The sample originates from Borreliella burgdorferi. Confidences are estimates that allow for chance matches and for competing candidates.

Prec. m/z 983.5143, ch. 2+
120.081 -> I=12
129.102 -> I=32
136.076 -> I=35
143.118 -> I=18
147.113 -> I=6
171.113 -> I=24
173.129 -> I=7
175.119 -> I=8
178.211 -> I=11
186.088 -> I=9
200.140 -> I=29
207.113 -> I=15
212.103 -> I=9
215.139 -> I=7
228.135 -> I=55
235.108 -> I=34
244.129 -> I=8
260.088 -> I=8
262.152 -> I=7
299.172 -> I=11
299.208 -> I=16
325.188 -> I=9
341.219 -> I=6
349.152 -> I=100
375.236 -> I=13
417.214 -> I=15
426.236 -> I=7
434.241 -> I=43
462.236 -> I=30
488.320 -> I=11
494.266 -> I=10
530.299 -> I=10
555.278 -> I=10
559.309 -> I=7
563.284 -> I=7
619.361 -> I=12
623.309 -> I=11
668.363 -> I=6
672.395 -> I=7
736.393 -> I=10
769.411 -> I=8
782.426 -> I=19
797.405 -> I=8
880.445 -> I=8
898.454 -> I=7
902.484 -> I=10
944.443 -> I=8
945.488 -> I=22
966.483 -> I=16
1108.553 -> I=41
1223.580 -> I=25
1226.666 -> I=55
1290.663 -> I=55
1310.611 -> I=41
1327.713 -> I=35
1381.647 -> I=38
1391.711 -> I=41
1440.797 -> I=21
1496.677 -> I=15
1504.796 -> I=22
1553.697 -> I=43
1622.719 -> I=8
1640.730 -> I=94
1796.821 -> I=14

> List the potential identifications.
#1 YANIITPNITELEM[Oxidation]LSK (prob. 99%)

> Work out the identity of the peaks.
129.10 y1-18 | 136.08 imm. Y | 147.11 y1 | 207.11 a2 | 235.11 b2 | 299.17 internal ANI | 325.19 internal PNI | 341.22 internal NII | 349.15 b3 | 426.24 internal ITPN | 434.24 a4 | 462.24 b4 | 494.27 y4 | 555.28 internal PNITE | 559.31 y5-64 | 623.31 y5 | 668.36 internal PNITEL | 672.40 y6-64 | 736.39 y6 | 902.48 y8-64 | 966.48 y8 | 1226.67 y11-64 | 1290.66 y11 | 1327.71 y12-64 | 1391.71 y12 | 1440.80 y13-64 | 1504.80 y13

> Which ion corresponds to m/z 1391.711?
The identity of the m/z 1391.711 peak is y12: the last 12 residues (TPNITELEMLSK), charge 1+.

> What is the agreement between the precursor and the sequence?
The m/z should be 983.5137 in theory, so the error is +0.6 ppm.

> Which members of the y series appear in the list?
y1, y4, y5, y6, y8, y11, y12 and y13.